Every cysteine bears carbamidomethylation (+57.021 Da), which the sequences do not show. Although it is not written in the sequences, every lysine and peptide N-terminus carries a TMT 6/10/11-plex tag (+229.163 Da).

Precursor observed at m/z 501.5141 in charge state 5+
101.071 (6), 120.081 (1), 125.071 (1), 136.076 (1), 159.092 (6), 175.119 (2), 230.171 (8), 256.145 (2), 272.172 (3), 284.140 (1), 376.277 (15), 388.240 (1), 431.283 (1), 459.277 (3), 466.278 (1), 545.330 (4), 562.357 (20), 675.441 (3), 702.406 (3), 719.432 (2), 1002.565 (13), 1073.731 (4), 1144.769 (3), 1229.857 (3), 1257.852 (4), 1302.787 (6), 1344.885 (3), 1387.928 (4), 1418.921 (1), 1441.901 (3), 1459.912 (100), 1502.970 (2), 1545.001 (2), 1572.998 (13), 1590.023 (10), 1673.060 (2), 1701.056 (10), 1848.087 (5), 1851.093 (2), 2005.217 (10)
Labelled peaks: 376.277 y1 +K, 562.357 y2 +W, 675.441 y3 +L, 466.278 y5(2+) +QQ, 1073.731 b3 +KKE, 1144.769 b4 +A, 1257.852 b5 +I, 1344.885 b6 +S, 1459.912 b7 +D, 1572.998 b8 +L, 1701.056 b9 +Q, 545.330 y2-NH3, 1441.901 b7-H2O, 1229.857 a5, 1545.001 a8, 1673.060 a9, 101.071 immonium Q, 159.092 immonium W, 230.171 whole tag
Suggested sequence: KKEAISDLQQLWK
Assignment confidence: 99%
Modifications: only the fixed ones
Calculated mass: 2502.5345 Da
Mass error: -0.2 ppm
Explained intensity: 74%
Cleavages seen: 10 of 12
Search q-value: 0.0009
Taxon: Homo sapiens
Measured neutral mass: 2502.534 Da

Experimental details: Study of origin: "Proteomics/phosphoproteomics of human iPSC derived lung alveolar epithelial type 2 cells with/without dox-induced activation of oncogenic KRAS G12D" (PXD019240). Taxon: Homo sapiens. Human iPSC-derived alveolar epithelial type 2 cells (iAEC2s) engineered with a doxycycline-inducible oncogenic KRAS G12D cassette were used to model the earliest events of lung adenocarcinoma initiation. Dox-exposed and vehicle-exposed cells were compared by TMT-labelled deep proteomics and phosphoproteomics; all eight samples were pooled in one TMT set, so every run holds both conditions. Experimental condition: strain: iPSC line with NKX2-1 GFP and SFTPC tdTomato reporters; material: iPSC-derived alveolar epithelial type 2 cells; genotype: doxycycline-inducible KRAS G12D in AAVS1; extract: whole proteome; tmt mix: doxycycline vs vehicle. Proteins were subjected to digestion with trypsin. Acquisition was done on Q Exactive HF-X. Peaks come from MaxQuant's processed lists, in which most multiply charged fragments are given as 1+.